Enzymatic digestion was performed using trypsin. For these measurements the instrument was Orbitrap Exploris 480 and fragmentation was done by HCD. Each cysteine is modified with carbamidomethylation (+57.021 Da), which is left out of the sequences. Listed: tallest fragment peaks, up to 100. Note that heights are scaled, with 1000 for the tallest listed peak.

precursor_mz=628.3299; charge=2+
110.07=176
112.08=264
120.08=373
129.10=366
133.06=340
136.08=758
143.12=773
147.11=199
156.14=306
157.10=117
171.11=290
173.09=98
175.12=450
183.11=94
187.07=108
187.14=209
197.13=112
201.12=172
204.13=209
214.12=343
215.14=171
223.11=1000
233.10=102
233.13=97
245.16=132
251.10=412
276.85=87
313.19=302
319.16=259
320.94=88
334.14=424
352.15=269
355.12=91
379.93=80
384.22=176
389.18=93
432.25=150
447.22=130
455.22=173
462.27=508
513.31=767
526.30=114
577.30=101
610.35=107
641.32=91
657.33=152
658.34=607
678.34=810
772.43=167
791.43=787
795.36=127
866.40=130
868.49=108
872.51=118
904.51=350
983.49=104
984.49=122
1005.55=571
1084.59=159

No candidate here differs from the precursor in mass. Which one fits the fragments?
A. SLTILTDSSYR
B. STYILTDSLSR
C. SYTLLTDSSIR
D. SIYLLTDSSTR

Which one? C, SYTLLTDSSIR. b and y ions with a match: 2 for A, 7 for B, 9 for C and 2 for D.

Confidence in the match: 99%
Fragment matches:
mz,ion
136.08,Imm-Y
175.12,y1
183.11,int. SI-H2O
187.14,int. TL-CO
197.13,int. TL-H2O
201.12,int. SI
215.14,int. TL
223.11,a2
251.10,b2
334.14,b3-H2O
352.15,b3
447.22,b4-H2O
462.27,y4
577.30,y5
678.34,y6
791.43,y7
904.51,y8
1005.55,y9